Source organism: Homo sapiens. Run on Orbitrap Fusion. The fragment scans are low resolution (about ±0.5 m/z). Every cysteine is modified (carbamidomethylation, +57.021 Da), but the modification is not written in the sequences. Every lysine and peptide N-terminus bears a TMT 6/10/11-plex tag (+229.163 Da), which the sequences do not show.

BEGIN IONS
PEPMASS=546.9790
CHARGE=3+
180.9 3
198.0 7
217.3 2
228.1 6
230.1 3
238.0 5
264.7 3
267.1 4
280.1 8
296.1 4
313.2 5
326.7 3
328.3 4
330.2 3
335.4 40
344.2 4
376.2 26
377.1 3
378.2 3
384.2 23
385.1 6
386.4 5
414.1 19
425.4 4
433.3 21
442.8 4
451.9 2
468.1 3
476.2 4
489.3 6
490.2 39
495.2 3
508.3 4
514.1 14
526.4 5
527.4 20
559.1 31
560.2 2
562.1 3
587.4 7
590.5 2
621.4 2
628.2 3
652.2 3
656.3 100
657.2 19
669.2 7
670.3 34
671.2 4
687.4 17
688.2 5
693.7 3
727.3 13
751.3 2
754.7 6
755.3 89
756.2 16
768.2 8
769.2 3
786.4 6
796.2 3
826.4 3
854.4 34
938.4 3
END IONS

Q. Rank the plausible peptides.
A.
* ALLEVVQS[Phospho]GGK	0.99

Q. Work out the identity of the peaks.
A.
- 280.1: y4-H3PO4++
- 344.2: y5-H3PO4++
- 376.2: y1
- 377.1: y1 M+1
- 384.2: y5-H2O++
- 414.1: b2
- 433.3: y2
- 490.2: y3
- 527.4: b3
- 559.1: y4-H3PO4
- 560.2: y4-H3PO4 M+1
- 656.3: b4
- 657.2: y4
- 670.3: y10++
- 687.4: y5-H3PO4
- 688.2: y5-H3PO4 M+1
- 727.3: a5
- 755.3: b5
- 756.2: b5 M+1
- 768.2: y5-NH3
- 769.2: y5-NH3 M+1
- 786.4: y6-H3PO4
- 854.4: b6